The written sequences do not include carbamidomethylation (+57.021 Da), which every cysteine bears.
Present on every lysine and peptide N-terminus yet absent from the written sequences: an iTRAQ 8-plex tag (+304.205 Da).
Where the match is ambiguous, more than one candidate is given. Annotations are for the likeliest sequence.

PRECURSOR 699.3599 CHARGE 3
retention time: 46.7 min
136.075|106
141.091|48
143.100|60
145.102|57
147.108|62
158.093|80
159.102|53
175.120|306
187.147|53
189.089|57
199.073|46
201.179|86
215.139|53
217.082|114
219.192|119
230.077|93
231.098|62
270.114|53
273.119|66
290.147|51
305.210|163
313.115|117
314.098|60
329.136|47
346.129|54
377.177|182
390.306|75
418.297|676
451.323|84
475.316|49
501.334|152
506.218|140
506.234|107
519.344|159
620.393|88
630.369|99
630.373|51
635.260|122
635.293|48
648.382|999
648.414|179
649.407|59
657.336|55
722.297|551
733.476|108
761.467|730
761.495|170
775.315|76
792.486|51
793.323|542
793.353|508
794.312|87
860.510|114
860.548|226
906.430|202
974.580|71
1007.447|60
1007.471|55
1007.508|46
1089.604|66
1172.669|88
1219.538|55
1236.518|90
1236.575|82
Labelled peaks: 175.120 y1+ +R, 290.147 y2+ +D, 377.177 y3+ +S, 189.089 y3++, 506.218 y4+ +E, 635.260 y5+ +E, 722.297 y6+ +S, 793.323 y7+ +A, 906.430 y8+ +L, 1007.471 y9+ +T, 1236.518 y11+ +ND, 418.297 b1+ +I, 519.344 b2+ +T, 648.382 b3+ +E, 761.467 b4+ +L, 860.548 b5+ +V, 974.580 b6+ +N, 1089.604 b7+ +D, 158.093 y1-NH3+, 273.119 y2-NH3+, 775.315 y7-H2O+, 501.334 b2-H2O+, 630.373 b3-H2O+, 1172.669 b8-H2O+, 390.306 a1+, 620.393 a3+, 733.476 a4+, 199.073 DT-H2O internal, 215.139 TL internal, 217.082 DT internal, 230.077 ND internal, 231.098 TE internal, 305.210 intact tag
Top candidate: ITELVNDTLASEESDR
Conf.: 0.99
Modified residues: only the fixed ones | Precursor mass error: -0.4 ppm | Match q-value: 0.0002

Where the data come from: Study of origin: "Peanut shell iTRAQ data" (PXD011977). The sample was taken from Arachis hypogaea. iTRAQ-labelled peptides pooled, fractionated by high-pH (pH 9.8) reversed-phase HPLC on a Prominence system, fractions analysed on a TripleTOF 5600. Protease used: trypsin. Instrument for these spectra: TripleTOF 5600.